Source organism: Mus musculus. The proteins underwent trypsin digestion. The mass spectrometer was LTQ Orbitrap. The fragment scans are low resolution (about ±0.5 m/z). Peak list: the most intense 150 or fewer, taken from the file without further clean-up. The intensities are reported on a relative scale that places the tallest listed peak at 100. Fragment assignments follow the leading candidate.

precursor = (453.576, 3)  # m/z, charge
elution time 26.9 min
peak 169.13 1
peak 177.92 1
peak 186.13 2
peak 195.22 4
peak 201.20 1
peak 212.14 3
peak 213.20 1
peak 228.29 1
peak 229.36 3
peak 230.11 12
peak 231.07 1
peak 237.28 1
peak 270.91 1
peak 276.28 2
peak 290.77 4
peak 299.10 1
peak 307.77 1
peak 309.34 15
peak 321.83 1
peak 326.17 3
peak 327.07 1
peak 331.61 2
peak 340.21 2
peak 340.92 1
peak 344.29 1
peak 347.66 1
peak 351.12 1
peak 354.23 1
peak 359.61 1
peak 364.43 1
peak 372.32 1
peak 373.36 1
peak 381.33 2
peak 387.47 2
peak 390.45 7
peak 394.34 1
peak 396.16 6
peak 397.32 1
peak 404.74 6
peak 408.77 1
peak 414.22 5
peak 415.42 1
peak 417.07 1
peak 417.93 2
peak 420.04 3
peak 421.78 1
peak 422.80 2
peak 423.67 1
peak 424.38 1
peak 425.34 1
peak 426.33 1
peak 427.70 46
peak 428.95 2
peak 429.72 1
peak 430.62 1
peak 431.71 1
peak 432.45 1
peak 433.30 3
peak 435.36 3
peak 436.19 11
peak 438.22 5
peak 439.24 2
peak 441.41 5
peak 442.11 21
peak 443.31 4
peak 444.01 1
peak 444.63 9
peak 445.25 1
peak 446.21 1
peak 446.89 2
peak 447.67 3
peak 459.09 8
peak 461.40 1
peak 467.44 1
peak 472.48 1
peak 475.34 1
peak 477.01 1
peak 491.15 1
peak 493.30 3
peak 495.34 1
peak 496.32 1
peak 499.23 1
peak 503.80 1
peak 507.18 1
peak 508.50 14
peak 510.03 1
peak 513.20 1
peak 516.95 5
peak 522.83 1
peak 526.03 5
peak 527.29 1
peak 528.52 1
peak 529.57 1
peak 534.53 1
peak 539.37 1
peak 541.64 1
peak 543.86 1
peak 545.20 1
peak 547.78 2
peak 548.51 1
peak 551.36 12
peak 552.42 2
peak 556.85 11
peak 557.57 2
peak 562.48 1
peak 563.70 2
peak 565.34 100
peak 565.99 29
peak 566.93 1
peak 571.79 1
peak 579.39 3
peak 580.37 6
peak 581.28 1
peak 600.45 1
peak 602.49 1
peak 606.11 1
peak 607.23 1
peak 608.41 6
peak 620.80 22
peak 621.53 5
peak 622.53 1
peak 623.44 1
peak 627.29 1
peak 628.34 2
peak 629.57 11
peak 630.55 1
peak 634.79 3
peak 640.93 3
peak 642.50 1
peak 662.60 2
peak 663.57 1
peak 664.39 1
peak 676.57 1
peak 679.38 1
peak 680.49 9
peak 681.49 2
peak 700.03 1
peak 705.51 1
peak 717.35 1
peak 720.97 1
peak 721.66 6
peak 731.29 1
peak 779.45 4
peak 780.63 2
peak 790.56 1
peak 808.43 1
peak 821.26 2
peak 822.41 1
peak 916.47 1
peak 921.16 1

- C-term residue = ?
  Arginine, written R.

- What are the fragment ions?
  212.14 -> b2-H2O; 230.11 -> b2; 290.77 -> b5^2+; 309.34 -> y2; 326.17 -> b3-H2O; 390.45 -> y6^2+; 404.74 -> b7^2+; 438.22 -> y3; 439.24 -> y3 iso1; 459.09 -> y7^2+; 508.50 -> y8^2+; 526.03 -> b9^2+; 551.36 -> y4; 552.42 -> y4 iso1; 565.34 -> y9^2+; 580.37 -> b5; 581.28 -> b5 iso1; 620.80 -> y10-H2O^2+ or y10-NH3^2+; 629.57 -> y10^2+; 680.49 -> y5; 681.49 -> y5 iso1; 779.45 -> y6; 780.63 -> y6 iso1

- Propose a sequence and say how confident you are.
  TQNVHVEIEQR[Label:13C(6)]
Chance of being right: 0.99

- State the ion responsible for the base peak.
  The ion y9^2+ accounts for m/z 565.34: the last 9 residues (NVHVEIEQR), charge 2+.

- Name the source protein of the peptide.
  Myosin phosphatase Rho-interacting protein (Mprip, P97434), residues 628 to 638 (shared; other genes: 2).